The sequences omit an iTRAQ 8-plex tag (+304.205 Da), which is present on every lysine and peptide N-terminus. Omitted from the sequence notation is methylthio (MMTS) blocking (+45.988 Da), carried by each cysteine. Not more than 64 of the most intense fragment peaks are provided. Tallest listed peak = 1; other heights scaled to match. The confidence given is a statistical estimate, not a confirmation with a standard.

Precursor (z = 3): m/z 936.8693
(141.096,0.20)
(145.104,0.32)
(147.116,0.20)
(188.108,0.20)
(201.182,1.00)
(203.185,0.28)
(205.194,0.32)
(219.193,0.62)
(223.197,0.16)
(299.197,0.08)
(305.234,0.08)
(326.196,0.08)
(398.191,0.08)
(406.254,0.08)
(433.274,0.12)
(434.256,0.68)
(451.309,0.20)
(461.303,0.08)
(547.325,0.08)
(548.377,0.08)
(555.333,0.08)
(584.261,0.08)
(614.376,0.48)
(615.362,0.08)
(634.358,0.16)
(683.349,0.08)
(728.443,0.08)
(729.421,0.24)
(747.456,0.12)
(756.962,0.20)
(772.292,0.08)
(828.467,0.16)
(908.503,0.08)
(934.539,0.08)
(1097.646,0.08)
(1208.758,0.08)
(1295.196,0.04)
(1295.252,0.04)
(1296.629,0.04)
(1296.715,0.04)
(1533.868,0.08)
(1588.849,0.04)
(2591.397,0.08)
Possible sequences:
1. EISLWFKPEELVDYK (99%)
Mods: only the fixed ones
Chemical formula: C112[13C]21H206N27[15N]3O35
Theoretical neutral mass: 2807.5877 Da
Precursor mass error: -0.6 ppm
Intensity explained: 28%
Cleavages seen: 7 of 14
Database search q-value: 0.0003
Source protein: Nucleoside diphosphate kinase B (NME2, P22392)
Location: 129-143
Taxon: Homo sapiens
Precursor neutral mass: 2807.586 Da
Ions assigned: 406.25 [a1], 434.26 [b1], 614.38 [y2], 729.42 [y3], 747.46 [b4], 756.96 [b7++], 828.47 [y4], 934.54 [b10++], 1296.72 [y8]

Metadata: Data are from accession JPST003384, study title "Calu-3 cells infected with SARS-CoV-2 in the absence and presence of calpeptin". Species of origin: Homo sapiens. Sample conditions: strain: Calu-3; material: cells. The protease used was trypsin. MS used: TripleTOF 5600.